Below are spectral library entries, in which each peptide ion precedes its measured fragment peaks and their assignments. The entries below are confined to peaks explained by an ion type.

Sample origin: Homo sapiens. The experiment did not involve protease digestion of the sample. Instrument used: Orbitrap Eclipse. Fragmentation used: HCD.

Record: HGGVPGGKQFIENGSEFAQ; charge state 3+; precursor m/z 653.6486
120.080  50 [immonium F]
130.049  56 [y1-NH3+]
147.075  86 [y1+]
195.086  16 [b2+]
201.086  14 [y2-NH3+]
218.113  42 [y2+]
252.107  18 [b3+]
323.182  20 [a4+]
351.178  100 [b4+]
505.257  8 [b6+]
562.275  12 [b7+]
604.322  7 [b12++]
724.343  12 [b15-H2O++]
724.850  13 [b15-NH3++]
789.373  9 [b16-NH3++]
797.887  42 [b16++]
871.415  12 [b17++]
906.931  16 [b18++]
Conf.: 0.99